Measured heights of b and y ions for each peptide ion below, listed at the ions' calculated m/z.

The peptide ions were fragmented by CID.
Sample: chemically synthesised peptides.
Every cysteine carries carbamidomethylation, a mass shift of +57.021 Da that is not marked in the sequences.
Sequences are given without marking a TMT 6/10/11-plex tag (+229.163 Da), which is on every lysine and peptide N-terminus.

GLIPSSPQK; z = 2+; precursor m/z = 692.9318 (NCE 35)
287.1917 80 b1
376.2757 60 y1
400.2757 380 b2
504.3343 10 y2
513.3598 619 b3
601.3871 190 y3
697.4446 10 b5
775.4511 30 y5
784.4766 60 b6
872.5039 999 y6
985.5880 90 y7
1009.5880 30 b8
1098.6720 10 y8

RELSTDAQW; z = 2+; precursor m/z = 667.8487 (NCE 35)
358.2186 10 b4++
386.2713 30 b1
404.1928 10 y3
408.7425 20 b5++
466.2560 999 b6++
501.7745 70 b7++
515.3139 20 b2
565.8038 400 b8++
628.3979 40 b3
707.2995 10 y6
715.4300 10 b4
816.4777 10 b5
931.5046 100 b6
1002.5417 70 b7
1130.6003 60 b8

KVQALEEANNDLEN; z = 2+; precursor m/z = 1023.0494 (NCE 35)
587.4281 70 b1
628.8843 110 b7++
664.4030 80 b8++
686.4965 50 b2
721.4244 120 b9++
778.4459 140 b10++
789.3373 10 y7
814.5551 70 b3
835.9594 999 b11++
885.5922 70 b4
892.5013 210 b12++
957.0226 420 b13++
998.6763 110 b5
1127.7189 140 b6
1256.7615 120 b7
1327.7986 90 b8
1441.8416 40 b9
1555.8844 10 b10